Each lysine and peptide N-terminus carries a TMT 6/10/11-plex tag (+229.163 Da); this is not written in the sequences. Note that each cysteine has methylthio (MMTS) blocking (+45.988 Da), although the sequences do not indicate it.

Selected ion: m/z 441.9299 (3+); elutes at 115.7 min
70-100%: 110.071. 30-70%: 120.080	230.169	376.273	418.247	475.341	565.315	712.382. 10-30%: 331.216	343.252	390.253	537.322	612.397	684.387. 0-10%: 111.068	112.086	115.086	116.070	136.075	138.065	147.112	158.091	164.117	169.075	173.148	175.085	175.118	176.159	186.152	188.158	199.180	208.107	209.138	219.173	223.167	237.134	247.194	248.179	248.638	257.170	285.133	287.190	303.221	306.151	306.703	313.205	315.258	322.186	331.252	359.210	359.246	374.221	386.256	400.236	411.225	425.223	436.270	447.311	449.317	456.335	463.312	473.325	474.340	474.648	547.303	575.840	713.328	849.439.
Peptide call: TSFFHVK 99%
Formula: C58[13C]8H100N12[15N]2O14
Precursor mass error: -5.6 ppm
Matched intensity: 83%
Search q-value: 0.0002
Precursor neutral mass: 1322.768 Da
Assignments: Imm-H = 110.071; Imm-F = 120.080; internal HV-CO = 209.138; cleaved tag = 230.169; internal HV = 237.134; internal FH = 285.133; a1 = 303.221; y3 2+ = 306.703; b1 = 331.216; y1-NH3 = 359.246; y1 = 376.273; a2 = 390.253; b2-H2O = 400.236; b2 = 418.247; b5 2+ = 425.223; y2 = 475.341; a3 = 537.322; b3-H2O = 547.303; b3 = 565.315; y3 = 612.397; a4 = 684.387; b4 = 712.382; b5 = 849.439

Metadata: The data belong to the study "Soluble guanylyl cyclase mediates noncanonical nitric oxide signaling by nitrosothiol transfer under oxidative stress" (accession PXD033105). Species listed for the study: Mus musculus and Rattus norvegicus. Proteins were digested with trypsin. Instrument used: Q Exactive HF.